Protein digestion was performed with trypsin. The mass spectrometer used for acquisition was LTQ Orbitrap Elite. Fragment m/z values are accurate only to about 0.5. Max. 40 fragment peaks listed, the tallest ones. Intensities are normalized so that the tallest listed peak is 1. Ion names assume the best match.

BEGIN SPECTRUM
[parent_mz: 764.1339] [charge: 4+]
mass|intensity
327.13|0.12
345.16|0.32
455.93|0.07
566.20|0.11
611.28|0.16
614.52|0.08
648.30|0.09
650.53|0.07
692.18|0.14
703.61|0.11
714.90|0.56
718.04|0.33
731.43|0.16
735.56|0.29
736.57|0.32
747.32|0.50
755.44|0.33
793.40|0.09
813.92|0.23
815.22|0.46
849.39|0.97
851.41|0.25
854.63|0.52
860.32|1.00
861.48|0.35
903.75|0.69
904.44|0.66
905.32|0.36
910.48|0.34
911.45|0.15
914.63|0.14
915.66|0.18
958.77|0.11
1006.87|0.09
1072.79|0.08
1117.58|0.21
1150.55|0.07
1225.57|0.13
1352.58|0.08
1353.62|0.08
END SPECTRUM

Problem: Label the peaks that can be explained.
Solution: 611.28 y5, 910.48 y8 +PSD, 455.93 y8++, 849.39 y17++, 958.77 y19++ +SK[Label:2H(4)], 736.57 y22+++ +GSF, 904.44 b10, 1225.57 b13 +SFS, 813.92 b17++, 914.63 b20++ +GGS, 1006.87 b22++ +PS, 1072.79 b23++ +K[Label:2H(4)], 815.22 b26+++ +PSD, 1352.58 y13-H2O, 1353.62 y13-NH3, 747.32 b16-H2O++, 327.13 b4-H2O or y3-H2O, 345.16 y3 or b4, 903.75 b28+++ or y27+++, 905.32 b10 M+1, 911.45 y8 M+1

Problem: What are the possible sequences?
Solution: {"DAASK[Label:2H(4)]PSGEGSFSK[Label:2H(4)]PGDGGSPSK[Label:2H(4)]PSDHEPPK[Label:2H(4)]": 0.99}

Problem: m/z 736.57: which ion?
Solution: m/z 736.57 is labelled y22+++, which refers to the last 22 residues (GSFSKPGDGGSPSKPSDHEPPK), charge 3+.

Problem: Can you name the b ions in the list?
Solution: b10, b13, b17, b20, b22, b23 and b26.

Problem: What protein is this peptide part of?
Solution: Insulin receptor substrate 4 (IRS4, O14654), residues 853 to 883.

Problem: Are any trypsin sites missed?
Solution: None were missed.